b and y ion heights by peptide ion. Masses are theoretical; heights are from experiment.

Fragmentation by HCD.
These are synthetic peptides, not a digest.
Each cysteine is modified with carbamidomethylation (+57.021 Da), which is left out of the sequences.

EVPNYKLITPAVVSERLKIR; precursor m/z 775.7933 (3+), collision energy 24
175.119 <15>(y1) 229.118 <13>(b2) 343.245 <6>(y5^2) 603.277 <11>(b5)
634.396 <9>(y11^2) 684.920 <30>(y12^2) 731.372 <5>(b6) 741.462 <59>(y13^2)
798.004 <100>(y14^2) 844.456 <5>(b7) 862.051 <71>(y15^2) 943.583 <22>(y16^2)
1000.604 <12>(y17^2) 1049.131 <76>(y18^2) 1076.130 <6>(b19^2)

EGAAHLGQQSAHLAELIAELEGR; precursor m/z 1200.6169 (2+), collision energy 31
175.119 <34>(y1) 232.140 <70>(y2) 361.183 <25>(y3) 466.204 <100>(b5)
474.267 <53>(y4) 579.289 <98>(b6) 603.310 <39>(y5) 636.310 <26>(b7)
674.347 <81>(y6) 764.369 <26>(b8) 787.431 <44>(y7) 892.427 <40>(b9)
900.515 <21>(y8) 968.018 <13>(y18^2) 1029.557 <28>(y9) 1036.548 <20>(y19^2)
1050.496 <17>(b11) 1100.595 <67>(y10) 1187.555 <30>(b12) 1213.679 <45>(y11)
1300.639 <22>(b13) 1350.738 <45>(y12) 1421.775 <21>(y13) 1508.807 <26>(y14)
1821.945 <31>(y17) 1935.029 <10>(y18)

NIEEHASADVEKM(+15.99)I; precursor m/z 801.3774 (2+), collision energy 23
228.134 <36>(b2) 279.137 <100>(y2) 407.232 <47>(y3) 536.275 <24>(y4)
623.278 <45>(b5) 635.343 <34>(y5) 687.814 <67>(y12^2) 694.315 <49>(b6)
735.830 <76>(b13^2) 750.370 <24>(y6) 908.439 <36>(y8) 967.412 <64>(b9)
979.477 <28>(y9) 1066.480 <37>(b10) 1195.523 <69>(b11) 1323.618 <100>(b12)

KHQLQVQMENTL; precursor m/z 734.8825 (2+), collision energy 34
132.102 <18>(y1) 233.150 <71>(y2) 266.161 <53>(b2) 347.193 <10>(y3)
367.719 <13>(b6^2) 394.220 <42>(b3) 431.748 <54>(b7^2) 497.269 <20>(b8^2)
507.304 <28>(b4) 561.790 <26>(b9^2) 618.811 <14>(b10^2) 635.362 <44>(b5)
669.335 <10>(b11^2) 734.431 <100>(b6) 862.489 <61>(b7) 993.530 <32>(b8)
1122.572 <33>(b9) 1236.615 <15>(b10)

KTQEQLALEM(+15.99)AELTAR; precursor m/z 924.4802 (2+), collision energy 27
246.156 <17>(y2) 728.394 <24>(b6) 799.431 <31>(b7) 807.403 <52>(y7)
860.433 <23>(y15^2) 936.445 <61>(y8) 1049.530 <35>(y9) 1120.567 <100>(y10)
1188.593 <19>(b10) 1233.651 <53>(y11) 1361.709 <20>(y12)

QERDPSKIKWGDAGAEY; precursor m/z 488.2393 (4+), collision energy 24
182.081 <100>(y1) 258.108 <2>(b2) 265.122 <1>(b4^2) 311.124 <1>(y2)
357.164 <1>(b6^2) 414.210 <1>(b3) 421.212 <3>(b7^2) 477.754 <5>(b8^2)
480.913 <1>(b12^3) 504.592 <2>(b13^3) 523.599 <9>(b14^3) 529.237 <23>(b4)
541.801 <2>(b9^2) 547.278 <55>(b15^3) 555.267 <1>(y10^2) 590.292 <72>(b16^3)
634.841 <2>(b10^2) 663.352 <1>(b11^2) 713.321 <2>(b6) 720.865 <3>(b12^2)
756.384 <5>(b13^2) 784.894 <9>(b14^2) 820.413 <28>(b15^2) 841.416 <2>(b7)
954.500 <1>(b8)

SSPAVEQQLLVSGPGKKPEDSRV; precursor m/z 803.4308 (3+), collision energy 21
175.071 <18>(b2) 272.124 <4>(b3) 343.161 <26>(b4) 361.219 <49>(y3)
415.722 <4>(y7^2) 442.230 <30>(b5) 556.807 <6>(y10^2) 571.272 <10>(b6)
585.317 <11>(y11^2) 628.833 <21>(y12^2) 678.367 <15>(y13^2) 699.331 <5>(b7)
702.342 <13>(y6) 734.910 <15>(y14^2) 791.452 <22>(y15^2) 827.389 <5>(b8)
853.975 <9>(b17^2) 855.481 <21>(y16^2) 919.510 <33>(y17^2) 940.473 <4>(b9)
984.031 <100>(y18^2) 1024.537 <41>(b20^2) 1033.566 <39>(y19^2) 1053.557 <2>(b10)
1069.084 <18>(y20^2) 1117.611 <46>(y21^2) 1152.626 <4>(b11) 1239.658 <2>(b12)

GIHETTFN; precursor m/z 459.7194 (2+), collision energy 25
133.061 <100>(y1) 171.113 <1>(b2) 280.129 <16>(y2) 308.172 <4>(b3)
320.158 <2>(b6^2) 393.693 <2>(b7^2) 437.214 <9>(b4) 538.262 <9>(b5)
639.310 <32>(b6) 786.378 <36>(b7)

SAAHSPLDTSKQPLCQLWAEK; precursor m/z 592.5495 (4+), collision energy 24
147.113 <12>(y1) 159.076 <15>(b2) 230.114 <3>(b3) 276.132 <10>(b6^2)
276.155 <5>(y2) 332.674 <15>(b7^2) 347.193 <22>(y3) 367.172 <6>(b4)
387.711 <4>(y6^2) 390.188 <35>(b8^2) 408.539 <5>(b12^3) 440.712 <15>(b9^2)
440.890 <17>(b13^3) 454.204 <14>(b5) 467.726 <18>(y7^2) 478.584 <7>(b14^3)
530.277 <8>(y13^3) 531.928 <10>(b15^3) 533.272 <76>(y4) 548.275 <10>(b11^2)
551.257 <6>(b6) 568.619 <8>(y14^3) 572.795 <9>(y9^2) 612.304 <100>(b12^2)
612.309 <100>(b17^3) 646.356 <52>(y5) 660.831 <21>(b13^2) 664.341 <17>(b7)
674.335 <5>(b18^3) 700.871 <17>(y11^2) 717.373 <67>(b14^2) 737.041 <11>(y19^3)
744.387 <30>(y12^2) 760.720 <4>(y20^3) 774.414 <46>(y6) 779.368 <26>(b8)
794.911 <51>(y13^2) 797.388 <22>(b15^2) 852.425 <74>(y14^2) 861.417 <20>(b16^2)
880.416 <6>(b9) 908.967 <4>(y15^2) 917.959 <11>(b17^2) 934.445 <84>(y7)
967.448 <3>(b10) 1047.529 <4>(y8) 1095.543 <9>(b11) 1144.582 <13>(y9)

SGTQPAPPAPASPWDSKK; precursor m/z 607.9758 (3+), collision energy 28
147.113 <5>(y1) 362.240 <3>(y3) 374.167 <5>(b4) 380.703 <5>(y6^2)
424.219 <4>(y7^2) 477.267 <1>(y4) 508.264 <22>(y9^2) 542.257 <5>(b6)
543.783 <1>(y10^2) 592.309 <4>(y11^2) 639.310 <6>(b7) 640.835 <100>(y12^2)
676.354 <4>(y13^2) 724.880 <21>(y14^2) 760.399 <12>(y6) 788.910 <2>(y15^2)
807.400 <5>(b9) 847.431 <4>(y7) 918.468 <4>(y8) 1015.521 <12>(y9)
1086.558 <1>(y10) 1183.611 <5>(y11) 1280.663 <5>(y12)

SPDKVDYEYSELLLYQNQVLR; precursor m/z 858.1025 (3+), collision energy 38
175.119 <53>(y1) 185.092 <13>(b2) 288.203 <20>(y2) 300.119 <5>(b3)
387.271 <11>(y3) 428.214 <11>(b4) 515.330 <6>(y4) 527.282 <13>(b5)
629.373 <36>(y5) 630.377 <10>(y10^2) 642.309 <13>(b6) 757.432 <44>(y6)
805.373 <23>(b7) 920.495 <100>(y7) 934.415 <27>(b8) 972.467 <6>(b16^2)
1033.579 <60>(y8) 1097.479 <12>(b9) 1146.663 <23>(y9) 1184.511 <8>(b10)
1313.553 <18>(b11) 1426.637 <8>(b12)

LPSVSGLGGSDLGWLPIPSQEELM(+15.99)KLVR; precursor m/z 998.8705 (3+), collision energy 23
175.119 <12>(y1) 211.144 <24>(b2) 298.176 <11>(b3) 484.277 <16>(b5)
654.382 <14>(b7) 673.361 <100>(y11^2) 711.404 <10>(b8) 778.429 <83>(y13^2)
834.971 <25>(y14^2) 970.484 <31>(b11) 1013.064 <14>(y17^2) 1070.577 <20>(y18^2)
1140.589 <20>(b13) 1142.604 <24>(y20^2) 1171.115 <31>(y21^2) 1256.167 <24>(y23^2)
1299.683 <29>(y24^2) 1326.669 <23>(b14) 1345.714 <34>(y11) 1392.734 <22>(y26^2)
1439.753 <19>(b15) 1555.851 <22>(y13)